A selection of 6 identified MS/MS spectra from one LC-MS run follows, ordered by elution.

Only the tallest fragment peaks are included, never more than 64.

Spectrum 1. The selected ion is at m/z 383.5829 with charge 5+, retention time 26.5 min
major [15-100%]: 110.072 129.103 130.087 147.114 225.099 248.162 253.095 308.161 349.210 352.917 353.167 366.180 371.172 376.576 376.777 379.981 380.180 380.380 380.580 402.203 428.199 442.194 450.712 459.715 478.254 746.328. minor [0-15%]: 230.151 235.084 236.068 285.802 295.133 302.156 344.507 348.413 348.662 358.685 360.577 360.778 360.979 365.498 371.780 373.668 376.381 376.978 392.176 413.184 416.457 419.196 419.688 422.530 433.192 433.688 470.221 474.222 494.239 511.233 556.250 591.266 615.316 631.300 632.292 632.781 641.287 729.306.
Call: DHLQHDHLDSTHETTK
How sure: almost certain, 99%
Theoretical neutral mass: 1912.8664 Da
Precursor error: +6.1 ppm
Explained intensity: 75%
Backbone bonds with an ion: 15 of 15
Order not fixed by the main ion series: none
Identified fragments:
110.07,Imm-H
129.10,y1-H2O
130.09,y1-NH3
147.11,y1
225.10,a2
230.15,y2-H2O
235.08,b2-H2O
248.16,y2
253.10,b2
295.13,b7+++
308.16,y5++
344.51,y9+++
349.21,y3
358.69,y6++
360.58,y15^5
360.78,y15^5 M+1
360.98,y15^5 M+2
366.18,b3
371.17,b9+++
373.67,b6++
379.98,precursor-H2O^5
380.18,precursor-NH3^5
380.38,precursor-NH3^5 M+1
380.58,precursor-NH3^5 M+2
402.20,y7++
433.19,b7-H2O++
433.69,b7-NH3++
442.19,b7++
450.71,y8-H2O++
459.72,y8++
474.22,y12+++
478.25,y4
494.24,b4
556.25,b9++
615.32,y5
631.30,b5
641.29,b11-H2O++
729.31,b6-NH3
746.33,b6

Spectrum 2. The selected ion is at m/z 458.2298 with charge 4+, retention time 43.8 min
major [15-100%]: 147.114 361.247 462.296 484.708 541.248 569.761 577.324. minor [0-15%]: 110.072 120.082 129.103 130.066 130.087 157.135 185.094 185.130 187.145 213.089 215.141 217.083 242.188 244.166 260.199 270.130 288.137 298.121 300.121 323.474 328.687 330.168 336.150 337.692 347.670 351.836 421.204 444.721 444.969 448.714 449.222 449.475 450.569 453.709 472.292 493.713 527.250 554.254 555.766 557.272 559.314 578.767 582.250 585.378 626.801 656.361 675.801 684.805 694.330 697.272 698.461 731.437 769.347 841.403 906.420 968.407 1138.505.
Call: EWFHDRDLGPN(deam)TTIK
How sure: almost certain, 99%
Theoretical neutral mass: 1828.8744 Da
Precursor error: +8.6 ppm
Explained intensity: 73%
Backbone bonds with an ion: 7 of 14
Order not fixed by the main ion series: E1-D7, L8-G9
Identified fragments:
110.07,Imm-H
120.08,Imm-F
129.10,y1-H2O
130.09,y1-NH3
147.11,y1
185.09,internal-PN(deam)-CO
187.15,internal-TI-CO
213.09,internal-PN(deam)
215.14,internal-TI
217.08,internal-N(deam)T
242.19,y2-H2O
260.20,y2
288.14,a2
298.12,b2-H2O
328.69,y6-H2O++
337.69,y6++
361.25,y3
462.30,y4
484.71,b7-H2O++
493.71,b7++
541.25,b8-H2O++
559.31,y5-H2O
569.76,b9-H2O++
577.32,y5
578.77,b9++
582.25,b4-H2O
656.36,y6-H2O
675.80,b11-H2O++
684.81,b11++
697.27,b5-H2O
968.41,b7-H2O
1138.51,b9-H2O

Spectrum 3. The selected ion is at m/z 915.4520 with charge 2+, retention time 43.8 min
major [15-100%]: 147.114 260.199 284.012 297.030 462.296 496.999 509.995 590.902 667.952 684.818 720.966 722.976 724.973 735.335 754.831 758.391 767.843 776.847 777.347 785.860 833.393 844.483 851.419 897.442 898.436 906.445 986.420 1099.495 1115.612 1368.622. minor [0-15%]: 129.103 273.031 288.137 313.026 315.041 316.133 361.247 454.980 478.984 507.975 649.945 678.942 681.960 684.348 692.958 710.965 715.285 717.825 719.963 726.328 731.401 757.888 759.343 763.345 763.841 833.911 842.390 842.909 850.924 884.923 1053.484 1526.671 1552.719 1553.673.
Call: EWFHDRDLGPN(deam)TTIK
How sure: almost certain, 99%
Theoretical neutral mass: 1828.8744 Da
Precursor error: +8.2 ppm
Explained intensity: 50%
Backbone bonds with an ion: 10 of 14
Order not fixed by the main ion series: H4-D5, R6-D7, G9-N11
Identified fragments:
129.10,y1-H2O
147.11,y1
260.20,y2
288.14,a2
316.13,b2
361.25,y3
462.30,y4
684.35,y12++
684.82,b11++
715.29,b5
726.33,b12-H2O++
731.40,y7
735.34,b12++
757.89,y13++
776.85,b13-H2O++
777.35,b13-NH3++
785.86,b13++
833.39,b14-H2O++
842.39,b14++
844.48,y8
850.92,y14++
906.45,precursor-H2O++
986.42,b7
1099.50,b8
1115.61,y10
1368.62,b11
1552.72,b13-H2O
1553.67,b13-NH3

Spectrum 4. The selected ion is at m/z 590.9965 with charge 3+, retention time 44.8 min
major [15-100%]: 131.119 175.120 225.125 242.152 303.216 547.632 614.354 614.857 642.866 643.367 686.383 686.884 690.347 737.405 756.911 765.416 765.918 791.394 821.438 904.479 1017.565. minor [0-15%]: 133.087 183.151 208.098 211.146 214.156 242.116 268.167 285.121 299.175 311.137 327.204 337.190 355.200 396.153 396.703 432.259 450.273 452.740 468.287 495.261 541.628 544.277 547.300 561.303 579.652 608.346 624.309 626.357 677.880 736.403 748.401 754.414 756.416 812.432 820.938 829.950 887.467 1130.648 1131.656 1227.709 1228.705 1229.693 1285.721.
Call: LQGTSGPLLLTEEEKR
How sure: almost certain, 99%
Theoretical neutral mass: 1769.9523 Da
Precursor error: +8.7 ppm
Explained intensity: 59%
Backbone bonds with an ion: 14 of 15
Order not fixed by the main ion series: L1-Q2
Identified fragments:
175.12,y1
183.15,internal-PL-CO
211.15,internal-PL
214.16,a2
225.13,b2-NH3
242.12,internal-SGP
242.15,b2
268.17,internal-GPL
299.18,b3
303.22,y2
355.20,internal-SGPL
432.26,y3
452.74,y7++
544.28,b6
561.30,y4
614.35,y10++
624.31,b7-NH3
642.87,y11++
643.37,y11++ M+1
686.38,y12++
690.35,y5
736.40,b8-H2O
754.41,b8
756.42,y14-H2O++
756.91,y14-NH3++
765.42,y14++
791.39,y6
820.94,y15-NH3++
904.48,y7
1017.57,y8
1130.65,y9
1131.66,y9 M+1
1227.71,y10
1228.71,y10 M+1

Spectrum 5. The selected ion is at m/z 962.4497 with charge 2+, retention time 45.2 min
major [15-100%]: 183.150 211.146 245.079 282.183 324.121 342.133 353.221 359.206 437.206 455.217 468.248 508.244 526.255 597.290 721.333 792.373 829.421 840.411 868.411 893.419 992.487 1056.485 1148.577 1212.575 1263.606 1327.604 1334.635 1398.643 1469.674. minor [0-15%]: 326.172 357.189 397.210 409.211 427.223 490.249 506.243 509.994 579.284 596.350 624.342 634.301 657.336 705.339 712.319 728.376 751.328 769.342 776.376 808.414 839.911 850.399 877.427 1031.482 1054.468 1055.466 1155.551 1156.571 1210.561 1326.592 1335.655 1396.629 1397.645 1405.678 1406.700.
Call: EDPLAADGVYTASQM(ox)PSR
How sure: almost certain, 99%
Theoretical neutral mass: 1922.8680 Da
Precursor error: +8.7 ppm
Explained intensity: 89%
Backbone bonds with an ion: 14 of 17
Order not fixed by the main ion series: E1-D2, P16-R18
Identified fragments:
183.15,internal-PL-CO
211.15,internal-PL
245.08,b2
282.18,internal-PLA
324.12,b3-H2O
326.17,internal-DPL
342.13,b3
353.22,internal-PLAA
359.21,y3
397.21,internal-DPLA
427.22,a4
437.21,b4-H2O
455.22,b4
468.25,internal-PLAAD
506.24,y4
508.24,b5-H2O
526.26,b5
579.28,b6-H2O
597.29,b6
634.30,y5
657.34,y6-CH4SO
712.32,b7
721.33,y6
728.38,y7-CH4SO
751.33,b8-H2O
769.34,b8
792.37,y7
808.41,y16-CH4SO++
829.42,y8-CH4SO
840.41,y16++
850.40,b9-H2O
868.41,b9
893.42,y8
992.49,y9-CH4SO
1031.48,b10
1056.49,y9
1148.58,y11-CH4SO
1155.55,y10
1212.58,y11
1263.61,y12-CH4SO
1327.60,y12
1334.64,y13-CH4SO
1398.64,y13
1405.68,y14-CH4SO
1469.67,y14

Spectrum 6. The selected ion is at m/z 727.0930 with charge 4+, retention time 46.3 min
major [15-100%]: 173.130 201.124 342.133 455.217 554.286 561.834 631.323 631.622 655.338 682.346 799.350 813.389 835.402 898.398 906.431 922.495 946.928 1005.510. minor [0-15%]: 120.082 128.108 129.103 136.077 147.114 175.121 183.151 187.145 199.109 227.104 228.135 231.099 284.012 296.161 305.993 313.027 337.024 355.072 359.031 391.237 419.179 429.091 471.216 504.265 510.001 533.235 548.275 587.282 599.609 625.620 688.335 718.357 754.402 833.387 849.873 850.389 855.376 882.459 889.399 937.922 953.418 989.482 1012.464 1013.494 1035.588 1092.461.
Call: VTPEDLVQMPPTPPSSHGSDSDGSQSPR
How sure: highly likely, 90%
Theoretical neutral mass: 2904.3196 Da
Precursor error: +8.0 ppm
Explained intensity: 55%
Backbone bonds with an ion: 12 of 27
Order not fixed by the main ion series: V1-T2, P3-L6, P13-H17, G18-D20, S21-D22, G23-P27
Identified fragments:
173.13,a2
175.12,y1
199.11,internal-TP
201.12,b2
227.10,internal-PE
228.14,internal-VQ
296.16,internal-PPT
342.13,internal-PED
455.22,internal-PEDL
533.24,y16+++
554.29,internal-PEDLV
631.32,y6
631.62,y19+++
655.34,b6
682.35,internal-PEDLVQ
754.40,b7
799.35,y16++
833.39,y8
849.87,y17++
882.46,b8
889.40,y18-H2O++
898.40,y18++
937.92,y19-H2O++
946.93,y19++
1013.49,b9
1092.46,y11

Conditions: Taxon: Homo sapiens. enzyme=trypsin. Fragmentation used: HCD.